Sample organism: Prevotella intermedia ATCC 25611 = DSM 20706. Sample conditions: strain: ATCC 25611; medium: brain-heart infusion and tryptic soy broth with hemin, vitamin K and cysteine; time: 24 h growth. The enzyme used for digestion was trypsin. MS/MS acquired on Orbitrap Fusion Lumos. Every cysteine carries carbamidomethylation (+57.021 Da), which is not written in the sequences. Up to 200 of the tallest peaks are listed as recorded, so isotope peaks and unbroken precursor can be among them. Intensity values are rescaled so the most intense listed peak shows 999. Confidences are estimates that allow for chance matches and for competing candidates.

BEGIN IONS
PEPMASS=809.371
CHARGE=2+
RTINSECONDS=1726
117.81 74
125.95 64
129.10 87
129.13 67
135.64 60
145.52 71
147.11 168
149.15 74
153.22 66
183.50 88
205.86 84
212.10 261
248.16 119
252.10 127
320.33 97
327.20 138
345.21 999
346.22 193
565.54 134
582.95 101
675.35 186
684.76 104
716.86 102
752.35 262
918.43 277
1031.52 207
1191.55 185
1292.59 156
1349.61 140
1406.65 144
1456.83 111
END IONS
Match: NPGGTCLNEGCIPTK (very strong, 99%)
PTMs: only the fixed ones
Formula: C65H108N20O24S2
Share of listed intensity explained: 74%
Measured neutral mass: 1616.727 Da
Order not shown by the fragments: N8-E9, G10-I12
Peak identities: 147.11: y1+, 248.16: y2+, 345.21: y3+, 675.35: y6+, 918.43: y8+, 1031.52: y9+, 1191.55: y10+, 1292.59: y11+, 1349.61: y12+, 1406.65: y13+, 752.35: y14++, 212.10: b2+, 129.10: y1-H2O+, 327.20: y3-H2O+, 252.10: b3-NH3+, 346.22: y3+ isotope